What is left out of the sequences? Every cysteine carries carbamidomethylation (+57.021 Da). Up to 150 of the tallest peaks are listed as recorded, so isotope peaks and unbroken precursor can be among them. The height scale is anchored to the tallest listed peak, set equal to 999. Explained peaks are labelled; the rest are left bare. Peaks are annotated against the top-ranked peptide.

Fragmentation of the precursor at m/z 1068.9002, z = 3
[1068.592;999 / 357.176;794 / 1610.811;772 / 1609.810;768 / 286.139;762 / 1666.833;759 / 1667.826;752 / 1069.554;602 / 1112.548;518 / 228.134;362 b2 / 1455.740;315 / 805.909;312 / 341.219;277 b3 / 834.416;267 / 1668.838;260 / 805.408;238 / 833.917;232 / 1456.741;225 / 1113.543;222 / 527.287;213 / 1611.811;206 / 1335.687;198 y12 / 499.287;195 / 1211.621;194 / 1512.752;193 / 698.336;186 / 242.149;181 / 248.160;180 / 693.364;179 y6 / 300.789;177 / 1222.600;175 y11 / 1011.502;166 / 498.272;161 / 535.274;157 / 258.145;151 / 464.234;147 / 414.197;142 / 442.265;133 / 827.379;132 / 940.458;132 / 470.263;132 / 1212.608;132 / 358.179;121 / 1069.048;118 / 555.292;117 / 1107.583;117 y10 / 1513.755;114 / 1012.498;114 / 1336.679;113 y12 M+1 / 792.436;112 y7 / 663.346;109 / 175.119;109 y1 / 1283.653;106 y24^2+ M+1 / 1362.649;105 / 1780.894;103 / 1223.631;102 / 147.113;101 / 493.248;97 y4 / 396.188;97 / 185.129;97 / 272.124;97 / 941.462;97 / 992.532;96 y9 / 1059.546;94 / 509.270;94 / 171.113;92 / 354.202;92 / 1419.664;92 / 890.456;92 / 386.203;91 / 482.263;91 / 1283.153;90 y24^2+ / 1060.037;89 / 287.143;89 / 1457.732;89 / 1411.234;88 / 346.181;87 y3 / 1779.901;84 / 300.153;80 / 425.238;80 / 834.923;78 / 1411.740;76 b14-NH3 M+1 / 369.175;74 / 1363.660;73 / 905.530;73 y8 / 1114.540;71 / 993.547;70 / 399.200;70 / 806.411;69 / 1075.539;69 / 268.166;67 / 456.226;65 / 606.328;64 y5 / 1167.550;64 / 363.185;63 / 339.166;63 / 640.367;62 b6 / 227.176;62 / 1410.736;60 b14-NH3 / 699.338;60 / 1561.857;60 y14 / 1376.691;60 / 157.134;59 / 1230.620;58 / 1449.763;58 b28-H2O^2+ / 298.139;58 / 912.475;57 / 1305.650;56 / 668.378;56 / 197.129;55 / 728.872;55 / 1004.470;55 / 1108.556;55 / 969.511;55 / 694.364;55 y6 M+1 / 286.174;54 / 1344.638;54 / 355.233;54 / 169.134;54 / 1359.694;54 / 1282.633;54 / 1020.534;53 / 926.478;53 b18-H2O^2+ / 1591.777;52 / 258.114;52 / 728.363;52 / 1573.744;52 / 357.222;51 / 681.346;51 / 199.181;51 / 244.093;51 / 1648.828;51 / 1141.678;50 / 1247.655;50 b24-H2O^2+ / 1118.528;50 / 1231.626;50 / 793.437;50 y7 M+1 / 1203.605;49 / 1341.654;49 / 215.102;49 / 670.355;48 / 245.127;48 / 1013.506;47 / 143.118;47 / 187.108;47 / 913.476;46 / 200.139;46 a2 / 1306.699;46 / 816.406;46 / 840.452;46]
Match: VQLLADPTGAFGKETDLLLDDSLVSLFGNR
How sure: high, 90%
Modified residues: none
Molecular formula: C143H230N36O47
Monoisotopic mass: 3203.6714 Da
Precursor error: +2.3 ppm
Bond coverage: 15 of 29
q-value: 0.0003
Measured neutral mass: 3203.679 Da

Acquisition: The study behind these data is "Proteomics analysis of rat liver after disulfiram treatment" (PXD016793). The sample material stems from Rattus norvegicus. Sample details: strain: Sprague-Dawley; material: liver; treatment: disulfiram; dose: 100 mg/kg body weight; medium: standard diet; time: 12 weeks. Protease: trypsin. Instrument and fragmentation method: Q Exactive, HCD.